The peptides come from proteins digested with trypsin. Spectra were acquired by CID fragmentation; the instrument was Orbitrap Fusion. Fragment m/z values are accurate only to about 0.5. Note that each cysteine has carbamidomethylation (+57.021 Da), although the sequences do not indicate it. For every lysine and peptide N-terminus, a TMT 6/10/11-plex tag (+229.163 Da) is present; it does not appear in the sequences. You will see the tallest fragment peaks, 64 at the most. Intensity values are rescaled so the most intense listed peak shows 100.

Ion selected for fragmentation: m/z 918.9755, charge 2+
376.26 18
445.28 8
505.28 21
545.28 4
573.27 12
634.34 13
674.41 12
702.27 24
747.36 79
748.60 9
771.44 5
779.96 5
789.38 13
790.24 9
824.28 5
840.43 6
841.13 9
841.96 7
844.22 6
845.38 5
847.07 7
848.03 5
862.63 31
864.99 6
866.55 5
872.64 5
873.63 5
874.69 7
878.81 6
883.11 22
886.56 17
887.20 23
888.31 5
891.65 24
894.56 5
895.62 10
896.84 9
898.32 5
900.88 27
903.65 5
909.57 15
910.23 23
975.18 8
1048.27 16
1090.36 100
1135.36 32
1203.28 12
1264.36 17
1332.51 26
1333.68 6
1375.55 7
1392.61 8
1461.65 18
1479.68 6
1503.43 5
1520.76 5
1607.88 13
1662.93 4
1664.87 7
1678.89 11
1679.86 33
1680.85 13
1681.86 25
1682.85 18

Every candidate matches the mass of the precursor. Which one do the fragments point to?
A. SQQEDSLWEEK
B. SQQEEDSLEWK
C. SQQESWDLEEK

The answer is C. Matched b and y fragment ions: 13 for A, 10 for B and 19 for C.

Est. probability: 99%
Labelled peaks:
ion	m/z
y(1)	376.26
b(2)	445.28
y(2)	505.28
a(3)	545.28
b(3)	573.27
y(3)	634.34
a(4)	674.41
b(4)	702.27
y(4)	747.36
b(5)-H2O	771.44
b(5)	789.38
b(5) iso1	790.24
y(5)	862.63
parent-H2O++	910.23
b(6)	975.18
y(6)	1048.27
b(7)	1090.36
y(7)	1135.36
b(8)	1203.28
y(8)	1264.36
b(9)	1332.51
b(9) iso1	1333.68
y(9)-NH3	1375.55
y(9)	1392.61
b(10)	1461.65
y(10)	1520.76